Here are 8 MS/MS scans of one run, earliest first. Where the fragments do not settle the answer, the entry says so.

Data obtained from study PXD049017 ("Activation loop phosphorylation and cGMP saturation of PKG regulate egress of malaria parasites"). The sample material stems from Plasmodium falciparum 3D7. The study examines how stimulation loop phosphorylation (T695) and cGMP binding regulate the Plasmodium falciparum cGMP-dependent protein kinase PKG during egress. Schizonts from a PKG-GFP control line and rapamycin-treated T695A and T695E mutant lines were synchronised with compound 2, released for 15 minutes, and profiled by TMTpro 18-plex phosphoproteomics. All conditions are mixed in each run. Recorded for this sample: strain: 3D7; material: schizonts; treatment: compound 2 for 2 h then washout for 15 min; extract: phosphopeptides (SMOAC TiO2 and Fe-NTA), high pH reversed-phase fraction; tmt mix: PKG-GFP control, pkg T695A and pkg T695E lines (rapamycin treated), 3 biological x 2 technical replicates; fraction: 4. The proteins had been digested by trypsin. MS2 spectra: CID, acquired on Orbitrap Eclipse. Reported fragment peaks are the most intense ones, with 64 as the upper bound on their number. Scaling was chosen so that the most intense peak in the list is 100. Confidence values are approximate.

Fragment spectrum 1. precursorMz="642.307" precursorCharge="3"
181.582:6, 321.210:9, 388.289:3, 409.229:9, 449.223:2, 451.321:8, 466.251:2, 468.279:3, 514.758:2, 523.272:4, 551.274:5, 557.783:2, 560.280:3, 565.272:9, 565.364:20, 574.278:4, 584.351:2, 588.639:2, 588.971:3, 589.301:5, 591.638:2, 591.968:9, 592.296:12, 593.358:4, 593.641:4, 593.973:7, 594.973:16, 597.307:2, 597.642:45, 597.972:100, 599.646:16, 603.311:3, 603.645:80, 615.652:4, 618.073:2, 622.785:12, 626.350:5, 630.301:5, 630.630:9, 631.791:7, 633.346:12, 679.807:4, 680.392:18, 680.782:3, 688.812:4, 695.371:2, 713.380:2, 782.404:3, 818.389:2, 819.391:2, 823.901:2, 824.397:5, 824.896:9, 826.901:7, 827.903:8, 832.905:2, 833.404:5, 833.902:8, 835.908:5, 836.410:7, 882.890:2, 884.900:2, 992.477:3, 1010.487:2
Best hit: [TMTpro]-YGTSS[Phospho]NNHDNK[TMTpro] (confidence 98%)
Share of listed intensity explained: 18%
Fragment matches: y4 2+ 409.229, y1 451.321, y5 2+ 466.251, b1 468.279, y6-NH3 2+ 514.758, y6 2+ 523.272, y7-H3PO4 2+ 557.783, y2 565.364, b8-H3PO4 2+ 574.278, b3 626.350, b9-H3PO4 2+ 631.791, y3 680.392, b9 2+ 680.782, b10-H3PO4 2+ 688.812, b4-H2O 695.371, b4 713.380, b5-H3PO4 782.404, b7-H3PO4 1010.487

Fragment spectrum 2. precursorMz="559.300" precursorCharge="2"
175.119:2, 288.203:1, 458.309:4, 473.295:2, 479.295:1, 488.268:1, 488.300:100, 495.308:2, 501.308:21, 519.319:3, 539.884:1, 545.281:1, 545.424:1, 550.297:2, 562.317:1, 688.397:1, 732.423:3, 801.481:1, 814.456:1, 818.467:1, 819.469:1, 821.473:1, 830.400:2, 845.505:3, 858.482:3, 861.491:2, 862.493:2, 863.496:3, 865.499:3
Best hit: [TMTpro]-S[Phospho]TSGIIR (confidence 45%); alternatively [TMTpro]-STS[Phospho]GIIR (confidence 30%); alternatively [TMTpro]-ST[Phospho]SGIIR (confidence 10%)
Same sequence; the site is what is uncertain.
Fragment matches under the best match: y1 175.119, y2 288.203, y4 458.309, precursor-H2O 2+ 550.297, b3-H3PO4 562.317, b5-H3PO4 732.423, b5 830.400, b6-H3PO4 845.505

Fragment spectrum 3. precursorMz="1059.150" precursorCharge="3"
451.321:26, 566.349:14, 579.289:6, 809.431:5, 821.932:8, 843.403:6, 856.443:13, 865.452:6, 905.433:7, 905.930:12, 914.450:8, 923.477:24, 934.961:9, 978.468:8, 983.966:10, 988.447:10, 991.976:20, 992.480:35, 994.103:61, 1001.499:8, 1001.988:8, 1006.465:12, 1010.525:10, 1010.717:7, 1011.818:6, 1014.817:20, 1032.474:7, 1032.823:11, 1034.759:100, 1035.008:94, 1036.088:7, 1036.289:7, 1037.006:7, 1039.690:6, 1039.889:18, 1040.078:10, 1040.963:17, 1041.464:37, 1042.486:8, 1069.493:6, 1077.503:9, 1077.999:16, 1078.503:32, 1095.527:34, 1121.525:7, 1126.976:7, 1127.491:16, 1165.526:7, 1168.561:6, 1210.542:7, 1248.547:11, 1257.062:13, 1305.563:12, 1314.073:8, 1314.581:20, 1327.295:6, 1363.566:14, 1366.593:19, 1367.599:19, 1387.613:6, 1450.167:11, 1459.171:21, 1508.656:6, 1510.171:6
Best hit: [TMTpro]-C[Carbamidomethyl]NYTYASSDS[Phospho]K[TMTpro]DGDNQDDK[TMTpro] (confidence 95%)
Share of listed intensity explained: 44%
Fragment matches: y1 451.321, y2 566.349, b2 579.289, y4 809.431, y9 2+ 821.932, b4 843.403, y10-H3PO4 2+ 856.443, y10 2+ 905.433, y10 2+ 13C 905.930, y5 923.477, a5 978.468, b5-H2O 988.447, b12-H3PO4 2+ 991.976, b12-H3PO4 2+ 13C 992.480, b5 1006.465, b12 2+ 1040.963, y13-NH3 2+ 1041.464, b6 1077.503, b14-H3PO4 2+ 1077.999, y7-NH3 1078.503, y7 1095.527, y16-H3PO4 2+ 1168.561, y8 1210.542, b17 2+ 1305.563, b18-H3PO4 2+ 1314.073, b18-H3PO4 2+ 13C 1314.581, b9 1366.593, b9 13C 1367.599

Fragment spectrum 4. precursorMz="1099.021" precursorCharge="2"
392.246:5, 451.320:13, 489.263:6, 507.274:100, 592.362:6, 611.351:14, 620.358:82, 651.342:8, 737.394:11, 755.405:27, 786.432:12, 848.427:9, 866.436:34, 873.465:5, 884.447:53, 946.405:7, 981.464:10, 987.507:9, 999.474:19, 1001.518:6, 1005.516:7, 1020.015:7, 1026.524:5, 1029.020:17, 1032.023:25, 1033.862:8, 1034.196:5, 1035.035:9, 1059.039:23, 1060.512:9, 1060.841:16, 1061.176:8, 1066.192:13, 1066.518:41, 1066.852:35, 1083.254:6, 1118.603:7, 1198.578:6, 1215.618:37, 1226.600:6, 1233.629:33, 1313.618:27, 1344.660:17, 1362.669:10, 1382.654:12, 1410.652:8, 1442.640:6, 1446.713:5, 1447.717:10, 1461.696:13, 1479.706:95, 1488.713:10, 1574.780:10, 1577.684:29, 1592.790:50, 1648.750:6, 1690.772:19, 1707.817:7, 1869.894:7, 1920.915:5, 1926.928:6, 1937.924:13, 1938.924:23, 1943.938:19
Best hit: [TMTpro]-SDLPS[Phospho]SNIDEGSC[Carbamidomethyl]K[TMTpro] (confidence 80%); alternatively [TMTpro]-SDLPSS[Phospho]NIDEGSC[Carbamidomethyl]K[TMTpro] (confidence 15%)
Same sequence; the site is what is uncertain.
Fragment matches under the best match: b1 392.246, y1 451.320, b2-H2O 489.263, b2 507.274, a3 592.362, y2 611.351, b3 620.358, y4-H2O 737.394, y4 755.405, b5-H3PO4 786.432, y5-H2O 866.436, b6-H3PO4 873.465, y5 884.447, y6-H2O 981.464, b7-H3PO4 987.507, y6 999.474, b8 1198.578, b9-H3PO4 1215.618, y8 1226.600, b10-H3PO4 1344.660, y10-H3PO4 1382.654, b10 1442.640, y11-H3PO4 1479.706, b12-H3PO4 1488.713, y11 1577.684, y12-H3PO4 1592.790, b13-H3PO4 1648.750, y12 1690.772, y13-H3PO4 1707.817

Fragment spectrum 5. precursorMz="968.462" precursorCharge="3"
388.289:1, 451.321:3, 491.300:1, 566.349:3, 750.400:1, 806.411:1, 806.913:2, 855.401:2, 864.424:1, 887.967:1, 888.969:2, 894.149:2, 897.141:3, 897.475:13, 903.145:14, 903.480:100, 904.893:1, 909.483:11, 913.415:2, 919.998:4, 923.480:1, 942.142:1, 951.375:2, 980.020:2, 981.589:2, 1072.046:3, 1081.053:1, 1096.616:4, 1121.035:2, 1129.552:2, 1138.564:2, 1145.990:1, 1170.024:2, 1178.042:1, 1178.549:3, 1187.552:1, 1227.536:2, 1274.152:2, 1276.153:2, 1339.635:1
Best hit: [TMTpro]-K[TMTpro]EDDYS[Phospho]LC[Carbamidomethyl]RSIS[Phospho]DDK[TMTpro] (confidence 25%); alternatively [TMTpro]-K[TMTpro]EDDYSLC[Carbamidomethyl]RS[Phospho]IS[Phospho]DDK[TMTpro] (confidence 25%); alternatively [TMTpro]-K[TMTpro]EDDY[Phospho]SLC[Carbamidomethyl]RSIS[Phospho]DDK[TMTpro] (confidence 20%); alternatively [TMTpro]-K[TMTpro]EDDYS[Phospho]LC[Carbamidomethyl]RS[Phospho]ISDDK[TMTpro] (confidence 10%)
Same sequence; the site is what is uncertain.
Fragment matches under the best match: y1 451.321, b3 2+ 491.300, y2 566.349, y4-H3PO4 750.400, y11-H3PO4 2+ 855.401, b3 981.589, b4 1096.616, b14-H3PO4 2+ 1178.042, b14-H3PO4 2+ 13C 1178.549

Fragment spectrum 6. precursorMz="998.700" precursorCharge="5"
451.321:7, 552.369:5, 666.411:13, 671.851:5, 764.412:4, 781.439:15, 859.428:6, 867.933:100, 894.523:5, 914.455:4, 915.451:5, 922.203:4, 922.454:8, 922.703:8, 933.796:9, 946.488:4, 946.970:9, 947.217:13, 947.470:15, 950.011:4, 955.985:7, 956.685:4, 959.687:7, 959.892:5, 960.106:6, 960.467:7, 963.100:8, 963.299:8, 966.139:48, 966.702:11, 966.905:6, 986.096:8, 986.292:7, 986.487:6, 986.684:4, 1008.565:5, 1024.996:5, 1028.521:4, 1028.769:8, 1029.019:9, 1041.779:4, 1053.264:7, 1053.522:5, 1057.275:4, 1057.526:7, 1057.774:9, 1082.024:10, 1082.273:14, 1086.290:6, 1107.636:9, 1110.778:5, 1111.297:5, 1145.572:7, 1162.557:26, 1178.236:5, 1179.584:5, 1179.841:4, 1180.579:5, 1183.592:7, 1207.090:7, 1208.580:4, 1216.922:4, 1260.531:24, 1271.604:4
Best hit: [TMTpro]-NNM[Oxidation]K[TMTpro]DDINEEQNNIDEIYK[TMTpro]S[Phospho]DDHVVNLDNTK[TMTpro] (confidence 75%); alternatively [TMTpro]-NNM[Oxidation]K[TMTpro]DDINEEQNNIDEIY[Phospho]K[TMTpro]SDDHVVNLDNTK[TMTpro] (confidence 15%)
Same sequence; the site is what is uncertain.
Fragment matches under the best match: y1 451.321, y2 552.369, y3 666.411, b6 2+ 671.851, y4-NH3 764.412, y4 781.439, y5 894.523, b10 2+ 914.455, y6 1008.565, y7 1107.636

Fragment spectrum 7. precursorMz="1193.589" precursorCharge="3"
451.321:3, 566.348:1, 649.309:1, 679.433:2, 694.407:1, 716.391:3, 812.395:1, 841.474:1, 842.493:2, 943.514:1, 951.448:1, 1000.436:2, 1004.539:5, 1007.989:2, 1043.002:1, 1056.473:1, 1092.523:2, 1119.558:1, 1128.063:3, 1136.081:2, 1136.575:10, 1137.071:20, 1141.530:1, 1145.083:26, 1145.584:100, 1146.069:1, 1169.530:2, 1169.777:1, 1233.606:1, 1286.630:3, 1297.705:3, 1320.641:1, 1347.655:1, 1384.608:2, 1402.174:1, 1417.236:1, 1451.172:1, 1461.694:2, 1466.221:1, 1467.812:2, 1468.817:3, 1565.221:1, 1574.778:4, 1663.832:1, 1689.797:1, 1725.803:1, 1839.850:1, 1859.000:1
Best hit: [TMTpro]-DNDNK[TMTpro]T[Phospho]DDDNYIAVNNNLYLDK[TMTpro] (confidence 85%)
Share of listed intensity explained: 9%
Fragment matches: y1 451.321, y2 566.348, b3 649.309, y3 679.433, b9-H3PO4 2+ 812.395, y4 842.493, b13-H3PO4 2+ 1043.002, b12 2+ 1056.473, b14 2+ 1141.530, y8 1297.705, y10 1467.812, y10 13C 1468.817

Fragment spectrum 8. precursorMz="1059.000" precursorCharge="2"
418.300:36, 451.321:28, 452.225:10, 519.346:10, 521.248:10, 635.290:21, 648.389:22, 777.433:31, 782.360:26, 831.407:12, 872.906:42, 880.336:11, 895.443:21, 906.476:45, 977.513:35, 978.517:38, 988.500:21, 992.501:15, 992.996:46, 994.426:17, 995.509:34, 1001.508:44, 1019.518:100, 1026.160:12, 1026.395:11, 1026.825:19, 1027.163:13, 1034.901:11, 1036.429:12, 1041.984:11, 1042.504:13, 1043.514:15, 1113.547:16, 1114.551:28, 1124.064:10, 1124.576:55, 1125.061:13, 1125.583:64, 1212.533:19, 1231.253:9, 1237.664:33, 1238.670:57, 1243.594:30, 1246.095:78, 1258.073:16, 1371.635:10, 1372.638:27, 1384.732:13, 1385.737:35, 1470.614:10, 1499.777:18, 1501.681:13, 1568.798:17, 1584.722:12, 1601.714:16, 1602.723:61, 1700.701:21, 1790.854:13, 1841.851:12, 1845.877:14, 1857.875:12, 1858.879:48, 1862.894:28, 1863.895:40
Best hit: [TMTpro]-LTEEEAFLFNS[Phospho]NYR (confidence 99%)
Share of listed intensity explained: 34%
Fragment matches: b1 418.300, y3 452.225, b2 519.346, y4-H3PO4 521.248, y5-H3PO4 635.290, b3 648.389, b4 777.433, y6-H3PO4 782.360, y6 880.336, y7-H3PO4 895.443, b5 906.476, b6 977.513, b6 13C 978.517, y8-H3PO4 1042.504, y8-H3PO4 13C 1043.514, y9-H3PO4 1113.547, b7 1124.576, b7 13C 1125.583, b8 1237.664, y11-H3PO4 1371.635, b9 1384.732, y13-H3PO4 1601.714